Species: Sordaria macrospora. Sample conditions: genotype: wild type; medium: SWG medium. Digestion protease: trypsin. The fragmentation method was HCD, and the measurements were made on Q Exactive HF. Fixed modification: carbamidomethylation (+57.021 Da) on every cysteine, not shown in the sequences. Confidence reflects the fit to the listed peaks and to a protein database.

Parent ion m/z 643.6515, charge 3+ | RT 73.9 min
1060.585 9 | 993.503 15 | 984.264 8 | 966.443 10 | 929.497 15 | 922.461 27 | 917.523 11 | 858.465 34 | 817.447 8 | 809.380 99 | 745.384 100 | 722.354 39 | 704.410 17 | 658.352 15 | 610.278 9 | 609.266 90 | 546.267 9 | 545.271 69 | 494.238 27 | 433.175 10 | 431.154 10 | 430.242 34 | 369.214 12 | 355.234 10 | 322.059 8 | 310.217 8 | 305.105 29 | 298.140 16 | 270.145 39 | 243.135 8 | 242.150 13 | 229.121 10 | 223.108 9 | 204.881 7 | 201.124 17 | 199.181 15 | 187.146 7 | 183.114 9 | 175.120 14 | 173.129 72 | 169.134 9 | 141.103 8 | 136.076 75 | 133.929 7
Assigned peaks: 745.384 (y7-CH4SO), 809.380 (y7), 609.266 (y5), 136.076 (Y immonium), 545.271 (y5-CH4SO), 722.354 (y6), 430.242 (y4-CH4SO), 858.465 (y8-CH4SO), 494.238 (y4), 922.461 (y8), 993.503 (y9), 658.352 (y6-CH4SO), 175.120 (y1), 242.150 (b3)
Best match: GALDSIESYALSIDM[+15.9949]TAR
Conf.: probable
Close rivals: none in contention
Monoisotopic mass: 1927.9197 Da; Precursor error: +6.7 ppm; Matched intensity: 61%; Cleavages seen: 8 of 17; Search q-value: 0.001; Protein's organism: Sordaria macrospora; Residues the ladder does not order: G1-L3, D4-Y9, M15-A17